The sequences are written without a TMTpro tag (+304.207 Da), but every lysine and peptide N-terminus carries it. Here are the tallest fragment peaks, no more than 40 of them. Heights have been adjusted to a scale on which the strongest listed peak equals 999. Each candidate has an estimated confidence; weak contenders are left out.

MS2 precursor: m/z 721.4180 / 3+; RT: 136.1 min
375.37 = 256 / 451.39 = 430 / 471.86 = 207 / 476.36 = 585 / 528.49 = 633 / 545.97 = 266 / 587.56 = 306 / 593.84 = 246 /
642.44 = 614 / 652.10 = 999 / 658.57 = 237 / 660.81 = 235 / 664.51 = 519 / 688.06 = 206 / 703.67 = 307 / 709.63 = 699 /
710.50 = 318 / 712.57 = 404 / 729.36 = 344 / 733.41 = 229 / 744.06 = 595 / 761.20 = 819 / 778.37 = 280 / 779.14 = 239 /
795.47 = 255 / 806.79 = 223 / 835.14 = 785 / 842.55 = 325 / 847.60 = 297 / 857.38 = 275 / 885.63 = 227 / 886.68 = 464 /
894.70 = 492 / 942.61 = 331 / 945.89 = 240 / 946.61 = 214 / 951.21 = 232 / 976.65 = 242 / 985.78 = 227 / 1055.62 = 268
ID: ILLLFGETELSPTATPR - highly likely
Modifications: only the fixed ones
Elemental formula: C93[13C]7H165N21[15N]2O29
Calculated monoisotopic mass: 2161.2319 Da
Mass error: +0.1 ppm
Explained intensity: 34%
Cleavages seen: 5 of 16
Measured neutral mass: 2161.232 Da
Order not fixed by the main ion series: I1-L4, F5-E7, T8-E9, P12-R17
Explained peaks: 545.97 b7 2+, 587.56 b8-H2O 2+, 642.44 y6, 652.10 b9-H2O 2+, 660.81 b9 2+, 703.67 y13 2+, 729.36 y7, 761.20 b11 2+, 842.55 y8, 886.68 b14-H2O 2+ or b5-H2O, 985.78 b16-H2O 2+, 1055.62 y10-NH3

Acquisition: Derived from Homo sapiens. Experimental condition: strain: HEK293T; material: cultured cells; extract: AHA-labelled newly synthesized proteins, streptavidin enrichment. Protein digestion was performed with trypsin. Spectra were acquired by CID fragmentation; the instrument was Orbitrap Fusion Lumos. The fragment scans are low resolution (about ±0.5 m/z).